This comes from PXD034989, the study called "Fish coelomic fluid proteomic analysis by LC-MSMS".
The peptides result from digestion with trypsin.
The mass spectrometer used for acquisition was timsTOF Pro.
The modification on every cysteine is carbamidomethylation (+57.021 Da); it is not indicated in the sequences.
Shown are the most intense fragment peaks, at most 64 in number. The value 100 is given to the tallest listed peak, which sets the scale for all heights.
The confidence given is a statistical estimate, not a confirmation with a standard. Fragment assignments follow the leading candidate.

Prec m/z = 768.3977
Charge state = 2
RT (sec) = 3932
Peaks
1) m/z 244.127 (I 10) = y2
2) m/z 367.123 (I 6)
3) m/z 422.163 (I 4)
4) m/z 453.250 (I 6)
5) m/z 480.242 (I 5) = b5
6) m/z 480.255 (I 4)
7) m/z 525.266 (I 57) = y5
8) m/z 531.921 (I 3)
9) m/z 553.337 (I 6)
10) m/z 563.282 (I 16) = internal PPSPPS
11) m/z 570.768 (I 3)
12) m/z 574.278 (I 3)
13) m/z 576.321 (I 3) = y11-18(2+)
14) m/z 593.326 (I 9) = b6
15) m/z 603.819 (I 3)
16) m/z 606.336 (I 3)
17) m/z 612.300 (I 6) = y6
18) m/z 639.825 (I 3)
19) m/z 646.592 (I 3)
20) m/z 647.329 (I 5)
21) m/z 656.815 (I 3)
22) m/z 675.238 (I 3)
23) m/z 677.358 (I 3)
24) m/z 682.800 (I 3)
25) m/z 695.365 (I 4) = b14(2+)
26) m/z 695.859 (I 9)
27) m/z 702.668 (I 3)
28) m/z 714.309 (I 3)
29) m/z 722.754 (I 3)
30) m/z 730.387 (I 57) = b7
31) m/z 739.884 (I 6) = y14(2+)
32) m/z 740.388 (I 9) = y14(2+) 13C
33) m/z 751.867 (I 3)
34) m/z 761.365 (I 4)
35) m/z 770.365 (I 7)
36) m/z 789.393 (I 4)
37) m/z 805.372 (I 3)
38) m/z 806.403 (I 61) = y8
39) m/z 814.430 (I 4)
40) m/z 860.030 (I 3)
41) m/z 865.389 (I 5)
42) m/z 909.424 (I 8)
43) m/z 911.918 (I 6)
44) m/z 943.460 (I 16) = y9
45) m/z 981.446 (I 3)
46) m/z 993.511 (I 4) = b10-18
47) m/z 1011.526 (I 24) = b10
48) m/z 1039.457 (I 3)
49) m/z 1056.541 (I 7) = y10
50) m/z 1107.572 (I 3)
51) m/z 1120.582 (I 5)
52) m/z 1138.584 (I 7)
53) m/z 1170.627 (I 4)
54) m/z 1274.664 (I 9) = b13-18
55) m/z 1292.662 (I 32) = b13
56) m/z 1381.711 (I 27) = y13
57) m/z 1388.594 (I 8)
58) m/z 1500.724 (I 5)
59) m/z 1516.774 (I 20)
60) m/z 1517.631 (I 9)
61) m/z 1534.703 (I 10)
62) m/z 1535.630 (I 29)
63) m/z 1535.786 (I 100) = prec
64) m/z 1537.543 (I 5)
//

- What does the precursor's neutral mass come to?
  1534.781 Da. Working: subtract the proton mass 1.00728 from the m/z, then multiply by 2.

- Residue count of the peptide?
  It contains 15 residues.

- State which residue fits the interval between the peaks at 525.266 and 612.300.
  Gap 87.034: serine (S), residue mass 87.032.

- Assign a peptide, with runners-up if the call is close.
  GPPDLIHPPSPPSPQ - very high

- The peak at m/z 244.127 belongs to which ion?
  The peak at m/z 244.127 belongs to y2, i.e. the last 2 residues (PQ), charge 1+.

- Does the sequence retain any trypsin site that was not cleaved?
  No missed cleavages.